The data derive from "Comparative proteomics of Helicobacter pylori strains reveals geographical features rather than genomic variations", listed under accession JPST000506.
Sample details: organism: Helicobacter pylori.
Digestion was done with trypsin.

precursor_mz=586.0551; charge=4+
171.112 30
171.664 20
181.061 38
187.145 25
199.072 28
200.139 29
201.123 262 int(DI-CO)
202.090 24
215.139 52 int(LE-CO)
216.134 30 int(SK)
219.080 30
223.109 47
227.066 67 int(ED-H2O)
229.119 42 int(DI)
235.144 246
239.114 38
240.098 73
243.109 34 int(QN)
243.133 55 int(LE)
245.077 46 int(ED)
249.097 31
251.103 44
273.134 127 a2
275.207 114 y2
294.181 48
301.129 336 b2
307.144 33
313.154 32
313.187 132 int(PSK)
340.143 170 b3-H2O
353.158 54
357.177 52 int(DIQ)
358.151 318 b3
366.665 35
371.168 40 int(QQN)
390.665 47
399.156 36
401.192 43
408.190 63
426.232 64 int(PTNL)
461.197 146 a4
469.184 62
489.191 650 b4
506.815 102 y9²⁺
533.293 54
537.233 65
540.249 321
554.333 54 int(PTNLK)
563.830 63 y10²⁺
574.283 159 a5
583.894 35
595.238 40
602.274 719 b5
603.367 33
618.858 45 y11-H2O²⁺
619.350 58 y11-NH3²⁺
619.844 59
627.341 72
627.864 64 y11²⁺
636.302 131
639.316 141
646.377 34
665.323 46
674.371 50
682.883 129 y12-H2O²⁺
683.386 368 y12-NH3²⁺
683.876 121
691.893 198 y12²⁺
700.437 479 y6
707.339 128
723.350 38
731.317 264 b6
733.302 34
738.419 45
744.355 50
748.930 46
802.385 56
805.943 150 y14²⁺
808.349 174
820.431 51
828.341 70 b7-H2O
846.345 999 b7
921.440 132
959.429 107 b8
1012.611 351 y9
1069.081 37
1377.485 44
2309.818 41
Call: HYGMLEDIQQNPSKPTNLKK (confidence 65%) or HYGMLEDIQQNPSKPTNIKK (confidence 35%)
Mass alone cannot separate the I and L versions.
Likely co-fragmented peptide: EHMHC[Carbamidomethyl]IEIAVETC[Carbamidomethyl]K/3 at m/z 586.27, with 307.144 [y2] | 408.190 [y3] | 537.233 [y4] | 636.302 [y5] | 707.339 [y6]